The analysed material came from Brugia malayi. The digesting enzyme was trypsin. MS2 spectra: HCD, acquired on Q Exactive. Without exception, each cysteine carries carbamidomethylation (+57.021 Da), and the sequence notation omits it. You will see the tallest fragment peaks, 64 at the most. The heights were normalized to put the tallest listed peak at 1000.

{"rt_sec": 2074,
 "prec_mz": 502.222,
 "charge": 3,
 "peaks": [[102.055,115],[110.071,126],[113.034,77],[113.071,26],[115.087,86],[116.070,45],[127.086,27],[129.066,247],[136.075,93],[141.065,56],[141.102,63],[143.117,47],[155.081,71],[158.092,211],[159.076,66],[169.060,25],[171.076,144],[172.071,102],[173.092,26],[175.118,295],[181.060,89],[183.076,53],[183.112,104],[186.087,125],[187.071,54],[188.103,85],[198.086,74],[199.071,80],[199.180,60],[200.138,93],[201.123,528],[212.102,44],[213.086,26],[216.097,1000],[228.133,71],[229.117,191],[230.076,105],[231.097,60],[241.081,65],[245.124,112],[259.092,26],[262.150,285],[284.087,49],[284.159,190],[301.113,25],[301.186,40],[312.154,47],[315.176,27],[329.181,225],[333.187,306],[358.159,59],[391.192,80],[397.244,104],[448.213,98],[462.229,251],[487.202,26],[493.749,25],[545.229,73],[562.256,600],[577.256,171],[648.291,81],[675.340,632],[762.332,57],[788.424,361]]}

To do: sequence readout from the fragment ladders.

The neutral mass of the precursor (m/z 502.222, 3+) is 1503.644 Da.

The y-ion series, read from the C-terminus, with a start of 19.018 (water plus a proton):
y1 175.118: +156.100 = R
y2 262.150: +87.032 = S
y3 391.192: +129.042 = E
y4 462.229: +71.037 = A
y5 577.256: +115.027 = D
y6 648.291: +71.035 = A
y7 762.332: +114.041 = N
Beyond the last y ion, up to the whole peptide (MH+): 742.32 = an unresolved gap

Reading the b ions from the N-terminus, with a proton (1.007) as the start:
b2 229.117: +228.110 = a gap consistent with D + L/I, or E + V, or M + P
b3 358.159: +129.042 = E
b4 487.202: +129.043 = E

Joining the ladders at b 487.202 and y 762.332: 256.12 = perhaps Q + Q

Putting the steps together: [228.110 Da]EE[256.12 Da]NADAESR. This is not a full sequence.

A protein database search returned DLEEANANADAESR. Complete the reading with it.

228.110 = DL (calculated 228.111)
256.12 = ANA (calculated 256.117)
The peptide's calculated mass is 1503.644 Da.

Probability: 99%
Peak assignments: [(102.055, "imm(E)"), (158.092, "y1-NH3"), (175.118, "y1"), (201.123, "a2"), (229.117, "b2"), (245.124, "y2-NH3"), (262.150, "y2"), (301.113, "int. NAD"), (358.159, "b3"), (391.192, "y3"), (462.229, "y4"), (487.202, "b4"), (577.256, "y5"), (648.291, "y6"), (762.332, "y7")]